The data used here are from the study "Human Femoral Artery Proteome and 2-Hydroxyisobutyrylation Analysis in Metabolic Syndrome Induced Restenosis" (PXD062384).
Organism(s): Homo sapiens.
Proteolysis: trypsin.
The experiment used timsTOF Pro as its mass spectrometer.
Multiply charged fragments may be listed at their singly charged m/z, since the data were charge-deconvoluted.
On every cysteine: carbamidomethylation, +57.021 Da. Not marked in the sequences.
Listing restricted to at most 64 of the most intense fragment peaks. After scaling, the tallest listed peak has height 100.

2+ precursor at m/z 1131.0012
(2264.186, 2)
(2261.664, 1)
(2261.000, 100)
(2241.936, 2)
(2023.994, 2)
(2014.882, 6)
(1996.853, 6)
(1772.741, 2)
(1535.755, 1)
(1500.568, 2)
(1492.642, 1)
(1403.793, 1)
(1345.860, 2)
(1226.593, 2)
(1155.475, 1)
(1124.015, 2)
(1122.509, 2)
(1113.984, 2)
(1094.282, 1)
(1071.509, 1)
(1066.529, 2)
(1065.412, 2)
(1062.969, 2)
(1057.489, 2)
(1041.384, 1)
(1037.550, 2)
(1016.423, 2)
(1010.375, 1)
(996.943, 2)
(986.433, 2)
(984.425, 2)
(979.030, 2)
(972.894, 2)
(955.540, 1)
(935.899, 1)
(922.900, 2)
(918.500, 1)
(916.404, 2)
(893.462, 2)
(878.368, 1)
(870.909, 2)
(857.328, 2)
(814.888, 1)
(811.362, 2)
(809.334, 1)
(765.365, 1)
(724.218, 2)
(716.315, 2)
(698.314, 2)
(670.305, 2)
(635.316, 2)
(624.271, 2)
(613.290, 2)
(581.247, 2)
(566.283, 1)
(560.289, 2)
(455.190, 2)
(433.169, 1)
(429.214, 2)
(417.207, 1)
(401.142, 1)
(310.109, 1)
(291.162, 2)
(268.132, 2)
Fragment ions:
m/z 698.314: b5
m/z 765.365: y6
m/z 1057.489: y18^2
m/z 1066.529: b9
m/z 1122.509: precursor-NH3^2
m/z 1772.741: b15
m/z 1996.853: b17-H2O
m/z 2014.882: b17
m/z 2261.000: precursor
Suggested sequence: FHEFHSPALEDADFENKPM
Match probability: 55%
Competing matches: none found